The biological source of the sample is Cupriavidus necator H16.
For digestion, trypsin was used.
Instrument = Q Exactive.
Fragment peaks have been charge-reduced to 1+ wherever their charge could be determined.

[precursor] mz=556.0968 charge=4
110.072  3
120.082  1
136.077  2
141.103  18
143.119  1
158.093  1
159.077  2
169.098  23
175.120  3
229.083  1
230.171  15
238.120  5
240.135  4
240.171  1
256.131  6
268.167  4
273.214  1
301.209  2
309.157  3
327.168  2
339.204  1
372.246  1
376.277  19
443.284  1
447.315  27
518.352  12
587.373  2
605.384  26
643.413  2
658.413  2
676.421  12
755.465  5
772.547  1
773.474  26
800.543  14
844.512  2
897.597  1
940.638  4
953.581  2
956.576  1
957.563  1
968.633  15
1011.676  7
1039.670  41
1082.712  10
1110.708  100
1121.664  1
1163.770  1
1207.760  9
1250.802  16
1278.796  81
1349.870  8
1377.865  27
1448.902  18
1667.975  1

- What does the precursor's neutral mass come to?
  Evaluating 4 × (m/z − 1.00728) gives 2220.358 Da.

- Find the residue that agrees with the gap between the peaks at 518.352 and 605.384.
  The step is 87.032; serine (S) has residue mass 87.032 and matches it.

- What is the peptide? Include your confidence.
  (+229.16)-AAAK(+229.16)PAAAPAVAPASAAK(+229.16)
P(correct): 99%

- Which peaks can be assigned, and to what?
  {"141.103": "int PA-CO", "159.077": "int AS", "169.098": "int PA", "230.171": "tag ion", "238.120": "int PAS-H2O", "240.135": "int PAA", "256.131": "int PAS", "268.167": "int PAV", "273.214": "a1", "301.209": "b1", "327.168": "int APAS", "339.204": "int APAV", "372.246": "b2", "376.277": "y1", "443.284": "b3", "447.315": "y2", "518.352": "y3", "587.373": "y4-H2O", "605.384": "y4", "658.413": "y5-H2O", "676.421": "y5", "755.465": "y6-H2O", "772.547": "a4", "773.474": "y6", "800.543": "b4", "844.512": "y7", "897.597": "b5", "940.638": "a6", "968.633": "b6", "1011.676": "a7", "1039.670": "b7", "1082.712": "a8", "1110.708": "b8", "1207.760": "b9", "1250.802": "a10", "1278.796": "b10", "1349.870": "a11", "1377.865": "b11", "1448.902": "b12"}